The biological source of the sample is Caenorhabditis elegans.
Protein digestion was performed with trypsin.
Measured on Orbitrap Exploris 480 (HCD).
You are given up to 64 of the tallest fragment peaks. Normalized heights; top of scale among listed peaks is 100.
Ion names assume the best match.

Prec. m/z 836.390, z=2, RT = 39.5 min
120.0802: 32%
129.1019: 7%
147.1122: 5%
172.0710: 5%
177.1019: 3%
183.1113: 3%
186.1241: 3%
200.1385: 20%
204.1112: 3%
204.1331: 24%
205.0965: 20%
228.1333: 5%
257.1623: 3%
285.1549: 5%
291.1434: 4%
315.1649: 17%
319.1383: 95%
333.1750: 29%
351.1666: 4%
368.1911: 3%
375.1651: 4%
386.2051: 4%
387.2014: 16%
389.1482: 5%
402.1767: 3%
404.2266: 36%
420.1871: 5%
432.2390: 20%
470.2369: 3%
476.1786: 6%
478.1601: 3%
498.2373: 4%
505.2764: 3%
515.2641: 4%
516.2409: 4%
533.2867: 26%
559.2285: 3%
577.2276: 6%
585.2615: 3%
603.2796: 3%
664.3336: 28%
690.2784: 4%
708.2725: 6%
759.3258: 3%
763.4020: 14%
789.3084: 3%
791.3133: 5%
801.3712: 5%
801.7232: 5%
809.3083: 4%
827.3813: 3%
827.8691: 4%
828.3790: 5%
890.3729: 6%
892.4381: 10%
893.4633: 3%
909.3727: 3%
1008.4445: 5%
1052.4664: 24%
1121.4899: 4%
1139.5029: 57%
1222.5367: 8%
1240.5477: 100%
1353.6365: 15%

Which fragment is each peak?
147.1122 is y1; 204.1331 is y2; 333.1750 is y3; 432.2390 is y4; 533.2867 is y5; 664.3336 is y6; 763.4020 is y7; 892.4381 is y8; 1052.4664 is y9; 1353.6365 is y12; 205.0965 is b2; 319.1383 is b3; 909.3727 is b8; 1008.4445 is b9; 1139.5029 is b10; 1240.5477 is b11; 129.1019 is y1-H2O; 186.1241 is y2-H2O; 315.1649 is y3-H2O; 515.2641 is b5-H2O; 516.2409 is b5-NH3; 603.2796 is b6-NH3; 1121.4899 is b10-H2O; 1222.5367 is b11-H2O; 177.1019 is a2; 291.1434 is a3; 827.3813 is p-H2O 2+; 827.8691 is p-NH3 2+; 172.0710 is internal GN; 200.1385 is internal NI-CO; 228.1333 is internal NI; 285.1549 is internal GNI; 389.1482 is internal C[Carbamidomethyl]EV; 476.1786 is internal SC[Carbamidomethyl]EV; 478.1601 is internal TSC[Carbamidomethyl]E; 120.0802 is Imm-F

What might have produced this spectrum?
FGNITSC[Carbamidomethyl]EVMTVEGK, 99%